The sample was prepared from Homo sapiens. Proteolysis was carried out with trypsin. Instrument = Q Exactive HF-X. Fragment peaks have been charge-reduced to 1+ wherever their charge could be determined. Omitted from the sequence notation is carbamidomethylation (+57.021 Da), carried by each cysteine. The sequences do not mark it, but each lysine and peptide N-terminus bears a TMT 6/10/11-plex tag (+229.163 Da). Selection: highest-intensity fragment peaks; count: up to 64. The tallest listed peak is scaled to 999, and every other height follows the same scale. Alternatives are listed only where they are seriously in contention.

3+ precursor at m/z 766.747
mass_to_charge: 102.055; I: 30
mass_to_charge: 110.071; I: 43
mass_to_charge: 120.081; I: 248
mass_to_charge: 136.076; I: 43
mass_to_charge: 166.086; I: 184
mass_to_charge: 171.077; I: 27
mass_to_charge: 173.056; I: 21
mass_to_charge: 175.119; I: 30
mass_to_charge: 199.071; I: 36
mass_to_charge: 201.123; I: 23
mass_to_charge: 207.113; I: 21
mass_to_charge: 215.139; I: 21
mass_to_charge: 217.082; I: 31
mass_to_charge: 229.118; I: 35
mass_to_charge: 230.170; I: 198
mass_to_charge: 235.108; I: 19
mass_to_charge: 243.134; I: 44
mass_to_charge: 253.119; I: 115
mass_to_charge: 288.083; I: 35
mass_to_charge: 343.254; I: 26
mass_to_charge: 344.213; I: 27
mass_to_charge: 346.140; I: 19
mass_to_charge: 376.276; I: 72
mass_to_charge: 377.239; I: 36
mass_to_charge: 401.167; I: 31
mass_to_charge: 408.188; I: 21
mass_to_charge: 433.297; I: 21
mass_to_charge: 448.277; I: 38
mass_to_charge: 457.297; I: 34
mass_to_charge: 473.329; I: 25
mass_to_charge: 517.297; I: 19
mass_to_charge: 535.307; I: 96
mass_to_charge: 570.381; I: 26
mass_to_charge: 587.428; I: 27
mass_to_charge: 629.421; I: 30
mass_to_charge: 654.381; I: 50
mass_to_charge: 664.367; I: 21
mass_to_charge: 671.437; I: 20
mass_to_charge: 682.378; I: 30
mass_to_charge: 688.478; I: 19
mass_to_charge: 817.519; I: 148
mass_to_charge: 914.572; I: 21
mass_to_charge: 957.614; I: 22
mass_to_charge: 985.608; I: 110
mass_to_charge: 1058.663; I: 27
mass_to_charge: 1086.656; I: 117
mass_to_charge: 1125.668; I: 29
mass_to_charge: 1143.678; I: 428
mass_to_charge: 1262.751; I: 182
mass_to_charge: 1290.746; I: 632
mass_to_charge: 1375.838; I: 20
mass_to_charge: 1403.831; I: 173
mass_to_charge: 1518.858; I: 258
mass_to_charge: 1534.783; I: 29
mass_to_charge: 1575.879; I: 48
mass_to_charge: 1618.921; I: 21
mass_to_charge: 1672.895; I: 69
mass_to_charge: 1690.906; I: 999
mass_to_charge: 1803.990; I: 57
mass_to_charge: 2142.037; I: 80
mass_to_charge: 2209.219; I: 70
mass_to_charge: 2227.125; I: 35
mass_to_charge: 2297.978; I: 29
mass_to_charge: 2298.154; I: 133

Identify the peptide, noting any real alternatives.
KTEPATGFIDGDLIESF
Confidence: very strong

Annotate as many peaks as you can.
102.055 [imm E]; 120.081 [imm F]; 166.086 [y1]; 173.056 [int(DG)]; 199.071 [int(ES-H2O)]; 201.123 [int(ID-CO)]; 215.139 [int(IE-CO)]; 217.082 [int(ES)]; 229.118 [int(ID)]; 230.170 [whole tag]; 235.108 [y2-H2O]; 243.134 [int(IE)]; 253.119 [y2]; 288.083 [int(DGD)]; 401.167 [int(IDGD)]; 587.428 [b1]; 688.478 [b2]; 817.519 [b3]; 914.572 [b4]; 957.614 [a5]; 985.608 [b5]; 1058.663 [a6]; 1086.656 [b6]; 1125.668 [b7-H2O]; 1143.678 [b7]; 1262.751 [a8]; 1290.746 [b8]; 1375.838 [a9]; 1403.831 [b9]; 1518.858 [b10]; 1575.879 [b11]; 1672.895 [b12-H2O]; 1690.906 [b12]; 1803.990 [b13]

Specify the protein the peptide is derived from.
DNA damage-binding protein 1 (DDB1, Q16531), residues 1081 to 1097.

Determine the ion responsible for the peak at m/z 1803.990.
The peak at m/z 1803.990 belongs to b13, i.e. the first 13 residues (KTEPATGFIDGDL), charge 1+.